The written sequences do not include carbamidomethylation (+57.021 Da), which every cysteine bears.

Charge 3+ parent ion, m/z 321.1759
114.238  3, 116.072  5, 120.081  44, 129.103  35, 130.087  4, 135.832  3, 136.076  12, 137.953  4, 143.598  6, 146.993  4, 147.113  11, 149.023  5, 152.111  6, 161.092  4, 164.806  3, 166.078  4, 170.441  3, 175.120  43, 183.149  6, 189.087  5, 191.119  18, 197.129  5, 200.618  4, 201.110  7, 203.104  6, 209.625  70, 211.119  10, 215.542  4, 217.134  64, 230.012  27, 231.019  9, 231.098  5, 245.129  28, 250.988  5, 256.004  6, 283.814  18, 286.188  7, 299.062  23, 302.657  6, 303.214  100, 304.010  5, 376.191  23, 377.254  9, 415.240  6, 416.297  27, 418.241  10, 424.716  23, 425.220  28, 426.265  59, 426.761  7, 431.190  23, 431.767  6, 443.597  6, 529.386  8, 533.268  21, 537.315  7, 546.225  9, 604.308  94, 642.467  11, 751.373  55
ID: LPFADDKR (99%)
Formula: C43H68N12O13
Calculated mass: 960.5029 Da
Share of listed intensity explained: 60%
Bonds covered: 7 of 7
Taxon: Homo sapiens
Measured neutral mass: 960.506 Da
Residues the ladder does not order: none
Assigned peaks: {"120.081": "F immonium", "143.598": "y2-NH3++", "152.111": "y2++", "175.120": "y1", "183.149": "a2", "200.618": "y3-H2O++", "201.110": "y3-NH3++", "209.625": "y3++", "217.134": "int PF-CO", "245.129": "int PF", "286.188": "y2-NH3", "302.657": "y5++", "303.214": "y2", "376.191": "y6++", "418.241": "y3", "424.716": "y7++", "431.190": "int PFAD", "533.268": "y4", "604.308": "y5", "751.373": "y6"}

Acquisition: The material is from Homo sapiens. The fragments were produced by HCD.